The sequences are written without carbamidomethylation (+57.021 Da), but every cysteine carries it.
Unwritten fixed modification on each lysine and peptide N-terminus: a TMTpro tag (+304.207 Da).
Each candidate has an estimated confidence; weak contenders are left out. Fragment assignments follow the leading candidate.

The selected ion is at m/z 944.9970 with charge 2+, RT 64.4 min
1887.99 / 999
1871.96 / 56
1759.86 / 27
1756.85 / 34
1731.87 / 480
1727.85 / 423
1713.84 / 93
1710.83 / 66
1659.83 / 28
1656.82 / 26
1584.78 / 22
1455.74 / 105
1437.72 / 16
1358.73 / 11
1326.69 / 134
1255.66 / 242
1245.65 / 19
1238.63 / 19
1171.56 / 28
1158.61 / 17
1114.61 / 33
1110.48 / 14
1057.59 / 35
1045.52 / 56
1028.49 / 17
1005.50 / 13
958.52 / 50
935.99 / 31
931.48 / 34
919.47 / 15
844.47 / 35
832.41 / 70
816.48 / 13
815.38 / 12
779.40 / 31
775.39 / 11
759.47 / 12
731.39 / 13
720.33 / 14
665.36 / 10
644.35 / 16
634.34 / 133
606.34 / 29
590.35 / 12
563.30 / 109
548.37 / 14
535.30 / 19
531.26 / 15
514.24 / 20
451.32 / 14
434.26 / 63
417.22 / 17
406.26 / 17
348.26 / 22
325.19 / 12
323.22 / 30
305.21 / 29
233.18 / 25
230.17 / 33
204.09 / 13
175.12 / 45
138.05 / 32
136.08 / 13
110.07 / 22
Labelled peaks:
y1: 175.12
y4: 417.22
y5: 531.26
y6: 644.35
y7: 775.39
y8: 832.41
y9: 931.48
y10: 1045.52
y11: 1158.61
y12: 1255.66
y13: 1326.69
y14: 1455.74
b1: 434.26
b2: 563.30
b3: 634.34
b4: 731.39
b5: 844.47
b6: 958.52
b7: 1057.59
b8: 1114.61
b9: 1245.65
b10: 1358.73
y5-NH3: 514.24
y8-NH3: 815.38
y10-NH3: 1028.49
y12-NH3: 1238.63
y14-H2O: 1437.72
a1: 406.26
a2: 535.30
a3: 606.34
a5: 816.48
precursor-H2O++: 935.99
internal PIN: 325.19
tag ion: 305.21
Best match: EEAPINVGMLNGGQR
Estimated confidence: 0.99
Modifications: only the fixed ones | Elemental formula: C73[13C]7H134N22[15N]2O26S | Theoretical neutral mass: 1887.9797 Da | Backbone bonds with an ion: 12 of 14 | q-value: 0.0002 | Precursor neutral mass: 1887.979 Da

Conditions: The sample derives from Rattus norvegicus. Sample details: material: hippocampus; time: aged (70 weeks old at start); tmt mix: ethanol gavage and water gavage rats; fraction: 21. The protein sample was treated with trypsin for digestion. Measurements were performed with Q Exactive HF as the instrument.